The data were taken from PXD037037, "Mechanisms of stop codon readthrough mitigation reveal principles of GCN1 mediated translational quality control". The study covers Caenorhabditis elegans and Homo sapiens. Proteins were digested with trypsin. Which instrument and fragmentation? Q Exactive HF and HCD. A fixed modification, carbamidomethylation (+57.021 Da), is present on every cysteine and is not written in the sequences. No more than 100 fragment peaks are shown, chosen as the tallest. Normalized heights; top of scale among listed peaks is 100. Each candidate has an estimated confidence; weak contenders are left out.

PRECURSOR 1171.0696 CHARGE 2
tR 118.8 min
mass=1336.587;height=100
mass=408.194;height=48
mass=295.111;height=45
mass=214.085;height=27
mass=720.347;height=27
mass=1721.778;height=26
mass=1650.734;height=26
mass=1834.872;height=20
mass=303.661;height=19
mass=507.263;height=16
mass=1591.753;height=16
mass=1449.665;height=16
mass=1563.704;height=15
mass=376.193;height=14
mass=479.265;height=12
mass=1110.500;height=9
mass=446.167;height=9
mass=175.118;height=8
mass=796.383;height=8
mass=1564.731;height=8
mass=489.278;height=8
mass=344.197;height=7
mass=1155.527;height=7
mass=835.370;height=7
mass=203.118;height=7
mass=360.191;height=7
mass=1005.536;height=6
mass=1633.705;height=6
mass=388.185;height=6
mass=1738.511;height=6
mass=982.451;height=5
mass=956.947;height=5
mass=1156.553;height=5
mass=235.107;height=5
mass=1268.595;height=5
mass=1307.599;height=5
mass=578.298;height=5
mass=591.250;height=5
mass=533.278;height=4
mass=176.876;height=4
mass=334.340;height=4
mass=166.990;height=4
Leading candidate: FM[+15.9949]LVLASNLPEQFDCAINSR
Certainty: almost certain, 99%
Competing matches: none close
Mods: oxidation on M2; Formula: C102H161N27O32S2; Monoisotopic mass: 2340.1242 Da; Cleavages seen: 15 of 19; Protein match: ATPase family AAA domain-containing protein 3B (ATAD3B, Q5T9A4); Position in protein: 447-466; Protein's organism: Homo sapiens
Peaks accounted for: 175.118 (y1); 376.193 (y3); 489.278 (y4); 720.347 (y6); 835.370 (y7); 982.451 (y8); 1110.500 (y9); 1336.587 (y11); 1449.665 (y12); 1563.704 (y13); 1650.734 (y14); 1721.778 (y15); 1834.872 (y16); 295.111 (b2); 408.194 (b3); 507.263 (b4); 1005.536 (b9); 1633.705 (y14-NH3); 344.197 (b3-CH4SO); 479.265 (a4); 360.191 (M[+15.9949]LV internal)